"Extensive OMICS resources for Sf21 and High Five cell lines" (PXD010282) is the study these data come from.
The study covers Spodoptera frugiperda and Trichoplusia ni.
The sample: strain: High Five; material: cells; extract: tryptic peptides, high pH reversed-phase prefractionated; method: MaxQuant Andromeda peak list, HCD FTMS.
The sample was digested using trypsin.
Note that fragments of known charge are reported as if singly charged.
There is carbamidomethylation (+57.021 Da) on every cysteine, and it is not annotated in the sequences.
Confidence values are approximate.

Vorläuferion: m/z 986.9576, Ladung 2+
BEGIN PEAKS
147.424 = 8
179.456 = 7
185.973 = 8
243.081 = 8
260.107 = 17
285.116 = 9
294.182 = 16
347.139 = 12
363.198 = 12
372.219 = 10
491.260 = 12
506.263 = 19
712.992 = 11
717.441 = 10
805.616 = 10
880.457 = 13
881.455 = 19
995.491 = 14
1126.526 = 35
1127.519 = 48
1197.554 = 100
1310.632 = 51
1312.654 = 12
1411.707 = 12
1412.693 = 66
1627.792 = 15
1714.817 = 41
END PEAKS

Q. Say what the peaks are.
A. [(363.198, "y3 +STR"), (491.260, "y4 +Q"), (880.457, "y7 +EFL"), (995.491, "y8 +D"), (1126.526, "y9 +M"), (1197.554, "y10 +A"), (1310.632, "y11 +L"), (1411.707, "y12 +T"), (260.107, "b2 +MQ"), (347.139, "b3 +S"), (243.081, "b2-17")]

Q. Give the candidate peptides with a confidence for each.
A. MQSSQTLAMDEFLQSTR [very high]

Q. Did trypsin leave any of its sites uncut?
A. Zero.

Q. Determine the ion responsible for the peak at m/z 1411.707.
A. The signal at m/z 1411.707 corresponds to y12, namely the last 12 residues (TLAMDEFLQSTR), charge 1+.

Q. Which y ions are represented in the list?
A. y3, y4, y7, y8, y9, y10, y11 and y12.